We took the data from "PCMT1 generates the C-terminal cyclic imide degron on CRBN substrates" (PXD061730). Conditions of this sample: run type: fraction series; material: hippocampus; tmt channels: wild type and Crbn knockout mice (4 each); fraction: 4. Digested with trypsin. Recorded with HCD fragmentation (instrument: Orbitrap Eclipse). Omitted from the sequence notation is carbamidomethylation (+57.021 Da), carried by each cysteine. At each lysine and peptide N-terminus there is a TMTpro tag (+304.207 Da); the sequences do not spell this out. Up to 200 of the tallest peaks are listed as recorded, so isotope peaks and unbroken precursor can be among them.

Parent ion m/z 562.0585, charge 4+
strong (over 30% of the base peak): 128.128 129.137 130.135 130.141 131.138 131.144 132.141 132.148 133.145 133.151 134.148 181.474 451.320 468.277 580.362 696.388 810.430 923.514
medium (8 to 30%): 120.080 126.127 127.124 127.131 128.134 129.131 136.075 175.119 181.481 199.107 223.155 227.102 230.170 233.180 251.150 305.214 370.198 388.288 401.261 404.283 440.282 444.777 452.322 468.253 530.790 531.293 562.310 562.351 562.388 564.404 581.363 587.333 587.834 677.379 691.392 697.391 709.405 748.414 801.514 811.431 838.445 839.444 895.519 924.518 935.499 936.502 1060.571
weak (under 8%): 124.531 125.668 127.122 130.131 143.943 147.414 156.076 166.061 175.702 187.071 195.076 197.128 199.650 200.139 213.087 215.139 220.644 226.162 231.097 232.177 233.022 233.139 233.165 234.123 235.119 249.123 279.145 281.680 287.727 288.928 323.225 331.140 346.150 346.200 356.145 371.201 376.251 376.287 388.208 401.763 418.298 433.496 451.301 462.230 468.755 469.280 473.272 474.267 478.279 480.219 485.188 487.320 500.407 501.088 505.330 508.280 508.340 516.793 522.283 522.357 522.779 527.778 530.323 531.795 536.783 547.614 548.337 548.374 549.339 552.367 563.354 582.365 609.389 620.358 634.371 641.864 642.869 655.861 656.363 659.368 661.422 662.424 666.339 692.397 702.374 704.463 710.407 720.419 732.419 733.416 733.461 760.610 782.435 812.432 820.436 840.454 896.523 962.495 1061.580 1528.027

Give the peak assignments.
451.32: y1 +K
226.16: y1++
580.36: y2 +E
709.41: y3 +E
838.45: y4 +E
935.50: y5 +P
468.25: y5++
536.78: y6++ +H
468.28: b1 +Y
696.39: b3 +LD
810.43: b4 +N
923.51: b5 +I
1060.57: b6 +H
530.79: b6++
587.33: b7++ +L
655.86: b8++ +H
562.35: y2-H2O
281.68: y2-H2O++
691.39: y3-H2O
346.20: y3-H2O++
820.44: y4-H2O
527.78: y6-H2O++
440.28: a1
782.44: a4
895.52: a5
199.11: internal PE-CO
223.16: internal IH-CO
227.10: internal PE
235.12: internal HP
251.15: internal IH
356.15: internal PEE
388.21: internal HLH
478.28: internal NIHL
480.22: internal DNIH
485.19: internal PEEE
136.08: imm Y
305.21: tag ion
126.13: reporter ion
127.12: reporter ion
127.12: reporter ion
127.13: reporter ion
128.13: reporter ion
128.13: reporter ion
129.13: reporter ion
129.14: reporter ion
130.13: reporter ion
130.14: reporter ion
130.14: reporter ion
131.14: reporter ion
131.14: reporter ion
132.14: reporter ion
132.15: reporter ion
133.15: reporter ion
133.15: reporter ion
134.15: reporter ion
452.32: y1 isotope
468.76: y5++ isotope
469.28: b1 isotope
531.29: b6++ isotope
531.80: b6++ 2nd isotope
563.35: y2-H2O isotope
581.36: y2 isotope
582.37: y2 2nd isotope
587.83: b7++ isotope
656.36: b8++ isotope
692.40: y3-H2O isotope
697.39: b3 isotope
710.41: y3 isotope
811.43: b4 isotope
812.43: b4 2nd isotope
839.44: y4 isotope
840.45: y4 2nd isotope
896.52: a5 isotope
924.52: b5 isotope
936.50: y5 isotope
1061.58: b6 isotope

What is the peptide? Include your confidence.
  YLDNIHLHPEEEK: secure, 99%

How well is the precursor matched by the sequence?
Against the calculated m/z of 562.0582, the error is +0.6 ppm.

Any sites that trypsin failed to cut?
Missed sites: 0.

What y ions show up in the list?
y1, y2, y3, y4, y5 and y6.